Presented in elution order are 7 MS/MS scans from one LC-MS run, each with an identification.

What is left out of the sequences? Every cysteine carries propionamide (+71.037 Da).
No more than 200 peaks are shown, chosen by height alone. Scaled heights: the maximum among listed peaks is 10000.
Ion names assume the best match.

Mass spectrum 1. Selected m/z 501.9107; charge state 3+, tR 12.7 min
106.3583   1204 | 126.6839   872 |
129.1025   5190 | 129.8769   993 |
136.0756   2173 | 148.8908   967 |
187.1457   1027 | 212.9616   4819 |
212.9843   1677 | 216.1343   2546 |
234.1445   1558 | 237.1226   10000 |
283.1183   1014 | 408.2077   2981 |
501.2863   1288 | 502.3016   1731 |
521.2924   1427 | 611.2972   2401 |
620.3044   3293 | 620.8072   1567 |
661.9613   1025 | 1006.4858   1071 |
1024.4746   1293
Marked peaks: y1-H2O at 129.1025, Y immonium at 136.0756, y2-H2O at 216.1343, y2 at 234.1445, a2 at 237.1226, y4 at 408.2077, y5 at 521.2924, y12-H2O^2+ at 611.2972, y12^2+ at 620.3044, y12^2+ iso1 at 620.8072, y10 at 1024.4746
Peptide: TYSKEESGTLSSSK
P(correct): 90%
Also possible: nothing close
Chemical formula: C62H102N16O27
Precursor error: +0.2 ppm
Neutral mass: 1502.710 Da

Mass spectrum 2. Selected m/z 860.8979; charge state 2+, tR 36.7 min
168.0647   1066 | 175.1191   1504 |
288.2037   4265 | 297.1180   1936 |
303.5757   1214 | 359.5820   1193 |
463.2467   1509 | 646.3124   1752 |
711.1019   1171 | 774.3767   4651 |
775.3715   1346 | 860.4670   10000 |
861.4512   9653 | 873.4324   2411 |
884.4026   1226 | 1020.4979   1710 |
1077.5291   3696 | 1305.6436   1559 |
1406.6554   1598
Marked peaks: y1 at 175.1191, y2 at 288.2037, b3-H2O at 297.1180, y5 at 646.3124, y6 at 774.3767, y7 at 873.4324, y8 at 1020.4979, y9 at 1077.5291, y11 at 1305.6436, y12 at 1406.6554
Peptide: EGQTNNGFVQNEDIR
P(correct): 99%
Also possible: nothing close
Chemical formula: C70H109N23O28
Precursor error: +0.0 ppm
Taxon: Bos taurus
Neutral mass: 1719.781 Da

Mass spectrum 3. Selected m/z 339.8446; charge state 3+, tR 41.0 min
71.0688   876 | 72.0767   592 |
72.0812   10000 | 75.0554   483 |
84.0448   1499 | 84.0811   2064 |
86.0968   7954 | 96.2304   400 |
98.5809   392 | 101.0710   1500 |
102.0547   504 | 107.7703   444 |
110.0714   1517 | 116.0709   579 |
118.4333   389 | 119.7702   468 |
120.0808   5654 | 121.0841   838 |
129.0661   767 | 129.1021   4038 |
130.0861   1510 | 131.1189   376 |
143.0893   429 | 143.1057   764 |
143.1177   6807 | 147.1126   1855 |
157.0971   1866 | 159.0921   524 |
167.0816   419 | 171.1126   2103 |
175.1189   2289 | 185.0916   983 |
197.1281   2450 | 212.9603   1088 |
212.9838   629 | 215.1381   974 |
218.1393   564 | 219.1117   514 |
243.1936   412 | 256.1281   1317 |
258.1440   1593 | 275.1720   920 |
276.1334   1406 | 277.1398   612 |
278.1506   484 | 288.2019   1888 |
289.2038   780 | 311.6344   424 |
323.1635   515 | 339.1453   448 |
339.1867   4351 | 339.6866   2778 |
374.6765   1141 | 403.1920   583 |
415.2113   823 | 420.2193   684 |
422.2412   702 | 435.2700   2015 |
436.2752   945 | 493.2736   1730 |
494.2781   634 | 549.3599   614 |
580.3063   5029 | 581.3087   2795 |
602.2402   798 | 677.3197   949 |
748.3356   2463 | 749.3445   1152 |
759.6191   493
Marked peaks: V immonium at 72.0812, K-NH3 immonium at 84.0811, L/I immonium at 86.0968, H immonium at 110.0714, F immonium at 120.0808, F immonium iso1 at 121.0841, a2 at 129.1021, y1-NH3 at 130.0861, GI-CO internal at 143.1177, y1 at 147.1126, b2 at 157.0971, GI internal at 171.1126, AF internal at 219.1117, y2 at 278.1506, y6^2+ at 374.6765, y3 at 415.2113, y6 at 748.3356, y6 iso1 at 749.3445
Peptide: VGIAFDHMK
P(correct): 99%
Also possible: nothing close
Chemical formula: C46H72N12O12S
Precursor error: +0.6 ppm
Taxon: Bos taurus
Neutral mass: 1016.512 Da

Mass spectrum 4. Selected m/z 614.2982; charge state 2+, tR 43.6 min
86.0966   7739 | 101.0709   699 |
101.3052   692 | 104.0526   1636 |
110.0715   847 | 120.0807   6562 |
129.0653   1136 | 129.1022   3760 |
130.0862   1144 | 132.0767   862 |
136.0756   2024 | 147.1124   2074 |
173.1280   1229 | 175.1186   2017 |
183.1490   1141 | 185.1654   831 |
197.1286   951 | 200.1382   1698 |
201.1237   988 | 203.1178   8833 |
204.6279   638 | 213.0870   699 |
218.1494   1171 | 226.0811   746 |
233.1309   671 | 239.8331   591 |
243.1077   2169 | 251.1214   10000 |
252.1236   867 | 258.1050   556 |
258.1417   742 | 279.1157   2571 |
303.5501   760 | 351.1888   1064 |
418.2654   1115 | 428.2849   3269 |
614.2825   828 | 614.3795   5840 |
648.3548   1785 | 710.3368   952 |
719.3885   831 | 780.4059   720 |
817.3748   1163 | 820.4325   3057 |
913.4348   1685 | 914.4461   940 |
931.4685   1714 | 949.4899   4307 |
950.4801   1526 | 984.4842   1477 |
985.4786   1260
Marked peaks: L/I immonium at 86.0966, M immonium at 104.0526, F immonium at 120.0807, y1-H2O at 129.1022, y1-NH3 at 130.0862, y1 at 147.1124, y2-H2O at 200.1382, y2-NH3 at 201.1237, y2 at 218.1494, a2 at 251.1214, a2 iso1 at 252.1236, b2 at 279.1157, y4 at 418.2654, y6 at 648.3548, y7 at 719.3885, y8 at 820.4325, y9-H2O at 931.4685, y9 at 949.4899
Peptide: FMETATESLAK
P(correct): 99%
Also possible: nothing close
Chemical formula: C53H86N12O19S
Precursor error: -2.8 ppm
Taxon: Bos taurus
Neutral mass: 1226.582 Da

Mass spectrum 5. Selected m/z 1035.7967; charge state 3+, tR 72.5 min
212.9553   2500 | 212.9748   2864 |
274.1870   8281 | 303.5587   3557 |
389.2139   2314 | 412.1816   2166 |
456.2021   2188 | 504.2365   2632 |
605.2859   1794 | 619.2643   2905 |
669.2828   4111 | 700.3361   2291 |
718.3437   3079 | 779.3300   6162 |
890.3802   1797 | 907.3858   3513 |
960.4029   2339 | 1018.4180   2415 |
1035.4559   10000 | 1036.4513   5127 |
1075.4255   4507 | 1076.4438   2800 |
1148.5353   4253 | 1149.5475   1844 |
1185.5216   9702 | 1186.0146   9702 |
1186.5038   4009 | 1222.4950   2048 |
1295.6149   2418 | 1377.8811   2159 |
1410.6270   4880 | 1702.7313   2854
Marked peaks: y2 at 274.1870, y3 at 389.2139, PGEQ internal at 412.1816, y4 at 504.2365, y5 at 605.2859, b6-H2O at 619.2643, b7-H2O at 718.3437, y6 at 779.3300, y7-NH3 at 890.3802, y7 at 907.3858, y8-NH3 at 1018.4180, y9 at 1148.5353, y9 iso1 at 1149.5475, y20^2+ at 1185.5216, y20^2+ iso1 at 1186.0146, y10 at 1295.6149, y11 at 1410.6270
Peptide: YDGSTIVPGEQGAEYQDFIQQCTDDVR
P(correct): 90%
Also possible: nothing close
Chemical formula: C132H197N35O50S
Precursor error: +0.4 ppm
Taxon: Bos taurus
Neutral mass: 3104.368 Da

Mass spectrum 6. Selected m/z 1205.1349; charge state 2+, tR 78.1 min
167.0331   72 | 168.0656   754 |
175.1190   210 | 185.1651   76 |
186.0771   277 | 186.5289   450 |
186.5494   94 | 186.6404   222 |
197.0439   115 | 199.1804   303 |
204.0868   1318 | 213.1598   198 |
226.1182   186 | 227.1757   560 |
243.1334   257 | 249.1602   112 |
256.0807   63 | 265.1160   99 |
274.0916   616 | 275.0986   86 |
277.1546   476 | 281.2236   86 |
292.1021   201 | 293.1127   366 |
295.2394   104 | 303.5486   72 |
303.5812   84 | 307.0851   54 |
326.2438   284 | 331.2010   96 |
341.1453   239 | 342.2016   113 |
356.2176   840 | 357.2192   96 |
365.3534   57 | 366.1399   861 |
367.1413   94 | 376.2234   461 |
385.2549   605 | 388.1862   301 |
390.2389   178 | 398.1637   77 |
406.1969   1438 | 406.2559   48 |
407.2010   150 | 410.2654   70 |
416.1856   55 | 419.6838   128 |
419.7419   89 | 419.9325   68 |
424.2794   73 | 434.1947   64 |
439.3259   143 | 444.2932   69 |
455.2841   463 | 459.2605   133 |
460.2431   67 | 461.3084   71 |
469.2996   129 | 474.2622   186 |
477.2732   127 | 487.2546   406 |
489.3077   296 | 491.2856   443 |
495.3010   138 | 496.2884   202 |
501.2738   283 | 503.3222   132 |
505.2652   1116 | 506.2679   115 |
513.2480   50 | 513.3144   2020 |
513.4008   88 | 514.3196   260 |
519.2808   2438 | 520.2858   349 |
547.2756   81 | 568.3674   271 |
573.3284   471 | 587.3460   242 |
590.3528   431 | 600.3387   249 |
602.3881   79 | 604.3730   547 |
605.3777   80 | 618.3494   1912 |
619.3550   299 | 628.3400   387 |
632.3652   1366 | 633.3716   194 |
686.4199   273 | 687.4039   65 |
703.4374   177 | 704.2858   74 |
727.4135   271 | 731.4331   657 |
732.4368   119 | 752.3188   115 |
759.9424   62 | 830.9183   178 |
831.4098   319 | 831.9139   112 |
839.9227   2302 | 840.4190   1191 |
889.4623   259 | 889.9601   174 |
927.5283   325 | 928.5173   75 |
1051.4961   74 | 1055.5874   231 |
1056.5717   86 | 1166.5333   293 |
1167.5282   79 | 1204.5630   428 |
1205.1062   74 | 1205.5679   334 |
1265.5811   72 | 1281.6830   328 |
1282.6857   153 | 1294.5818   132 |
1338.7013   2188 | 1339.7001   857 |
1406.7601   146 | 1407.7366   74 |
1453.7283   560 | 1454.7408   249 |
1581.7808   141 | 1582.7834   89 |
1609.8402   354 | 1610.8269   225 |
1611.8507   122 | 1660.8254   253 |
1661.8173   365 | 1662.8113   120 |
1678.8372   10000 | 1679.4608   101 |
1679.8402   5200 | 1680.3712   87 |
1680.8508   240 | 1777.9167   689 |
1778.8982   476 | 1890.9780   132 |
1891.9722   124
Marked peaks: y1 at 175.1190, LV-CO internal at 185.1651, a2 at 199.1804, LV internal at 213.1598, PQ internal at 226.1182, b2 at 227.1757, IE internal at 243.1334, YL-CO internal at 249.1602, EY-CO internal at 265.1160, YL internal at 277.1546, EY internal at 293.1127, PQD internal at 341.1453, b3 at 356.2176, b3 iso1 at 357.2192, YLV internal at 376.2234, y3 at 385.2549, IEY-H2O internal at 388.1862, PQDG internal at 398.1637, IEY internal at 406.1969, IEY internal iso1 at 407.2010, a4 at 491.2856, y4-H2O at 495.3010, y4-NH3 at 496.2884, b4-H2O at 501.2738, EYLV internal at 505.2652, EYLV internal iso1 at 506.2679, y4 at 513.3144, y4 iso1 at 514.3196, b4 at 519.2808, b4 iso1 at 520.2858, a5 at 604.3730, a5 iso1 at 605.3777, y5 at 628.3400, b5 at 632.3652, b5 iso1 at 633.3716, a6 at 703.4374, y6 at 727.4135, b6 at 731.4331, b6 iso1 at 732.4368, y15-H2O^2+ at 830.9183, y15-NH3^2+ at 831.4098, y15-NH3^2+ iso1 at 831.9139, y15^2+ at 839.9227, y15^2+ iso1 at 840.4190, y16^2+ at 889.4623, y16^2+ iso1 at 889.9601, y8 at 927.5283, y9 at 1055.5874, y11 at 1281.6830, y11 iso1 at 1282.6857, y12 at 1338.7013, y12 iso1 at 1339.7001, y13 at 1453.7283, y13 iso1 at 1454.7408, y14 at 1581.7808, y14 iso1 at 1582.7834, y15-H2O at 1660.8254, y15-NH3 at 1661.8173, y15-NH3 iso1 at 1662.8113, y15 at 1678.8372, y15 iso1 at 1679.8402, y15 iso2 at 1680.8508, y16 at 1777.9167, y17 at 1890.9780, y17 iso1 at 1891.9722
Peptide: IIEYLVPQDGPEQSLVDQPLR
P(correct): 99%
Also possible: nothing close
Chemical formula: C108H173N27O35
Precursor error: -1.4 ppm
Taxon: Bos taurus
Neutral mass: 2408.255 Da

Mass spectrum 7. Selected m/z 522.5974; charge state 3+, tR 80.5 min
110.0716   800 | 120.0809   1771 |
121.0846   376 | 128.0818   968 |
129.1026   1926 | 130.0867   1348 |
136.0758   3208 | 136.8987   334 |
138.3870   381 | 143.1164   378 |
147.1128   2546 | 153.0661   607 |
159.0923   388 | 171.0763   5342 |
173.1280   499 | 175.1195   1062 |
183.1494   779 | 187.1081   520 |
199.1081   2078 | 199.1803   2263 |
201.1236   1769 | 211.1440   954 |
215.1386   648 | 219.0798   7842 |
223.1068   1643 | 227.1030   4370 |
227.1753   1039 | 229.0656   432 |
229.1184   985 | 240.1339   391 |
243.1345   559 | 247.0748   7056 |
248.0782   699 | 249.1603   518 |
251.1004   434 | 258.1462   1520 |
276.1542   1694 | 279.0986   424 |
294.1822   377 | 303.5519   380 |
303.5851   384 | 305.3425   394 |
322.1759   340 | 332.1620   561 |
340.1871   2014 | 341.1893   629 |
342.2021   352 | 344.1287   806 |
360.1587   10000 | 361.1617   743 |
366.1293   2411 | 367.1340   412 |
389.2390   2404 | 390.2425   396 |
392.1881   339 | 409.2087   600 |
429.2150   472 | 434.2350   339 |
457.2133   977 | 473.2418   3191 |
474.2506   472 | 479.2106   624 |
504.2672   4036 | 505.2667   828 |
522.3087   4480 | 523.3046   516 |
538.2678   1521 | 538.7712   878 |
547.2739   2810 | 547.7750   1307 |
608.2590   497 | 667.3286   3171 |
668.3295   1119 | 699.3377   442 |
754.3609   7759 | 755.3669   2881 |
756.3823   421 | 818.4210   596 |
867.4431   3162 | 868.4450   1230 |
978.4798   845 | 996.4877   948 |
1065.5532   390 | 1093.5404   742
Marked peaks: y1-H2O at 129.1026, y1-NH3 at 130.0867, Y immonium at 136.0758, y1 at 147.1128, LS-CO internal at 173.1280, IP-CO internal at 183.1494, PE-CO internal at 199.1081, II-CO internal at 199.1803, LS internal at 201.1236, IP internal at 211.1440, EL-CO internal at 215.1386, a2 at 219.0798, SY-CO internal at 223.1068, PE internal at 227.1030, II internal at 227.1753, b2-H2O at 229.0656, DL internal at 229.1184, EL internal at 243.1345, b2 at 247.0748, b2 iso1 at 248.0782, SY internal at 251.1004, y2-H2O at 258.1462, y2 at 276.1542, YD internal at 279.0986, IPE-H2O internal at 322.1759, a3 at 332.1620, IPE internal at 340.1871, IPE internal iso1 at 341.1893, b3 at 360.1587, b3 iso1 at 361.1617, SYD internal at 366.1293, SYD internal iso1 at 367.1340, y3 at 389.2390, y3 iso1 at 390.2425, b4 at 473.2418, LSYD internal at 479.2106, y4 at 504.2672, y4 iso1 at 505.2667, y9-H2O^2+ at 538.2678, y9-H2O^2+ iso1 at 538.7712, y9^2+ at 547.2739, y9^2+ iso1 at 547.7750, y5 at 667.3286, y5 iso1 at 668.3295, b6 at 699.3377, y6 at 754.3609, y6 iso1 at 755.3669, y7 at 867.4431, y7 iso1 at 868.4450, y8-H2O at 978.4798, y8 at 996.4877, y9 at 1093.5404
Peptide: DMIIPELSYDLEK
P(correct): 99%
Also possible: nothing close
Chemical formula: C70H112N14O24S
Precursor error: +0.6 ppm
Taxon: Bos taurus
Neutral mass: 1564.770 Da

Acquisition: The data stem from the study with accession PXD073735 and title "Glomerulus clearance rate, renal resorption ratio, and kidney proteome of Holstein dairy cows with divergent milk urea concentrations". Organism: Bos taurus. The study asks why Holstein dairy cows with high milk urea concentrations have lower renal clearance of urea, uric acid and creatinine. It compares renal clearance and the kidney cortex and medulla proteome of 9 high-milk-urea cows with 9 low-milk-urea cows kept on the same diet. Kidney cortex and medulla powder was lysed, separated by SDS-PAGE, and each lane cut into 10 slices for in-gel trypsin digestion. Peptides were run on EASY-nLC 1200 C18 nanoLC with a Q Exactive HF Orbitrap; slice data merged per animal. Sample details: strain: German Holstein; material: kidney cortex and medulla; medium: total mixed ration, 15% crude protein. The protease here was trypsin. The mass spectrometer was Q Exactive HF.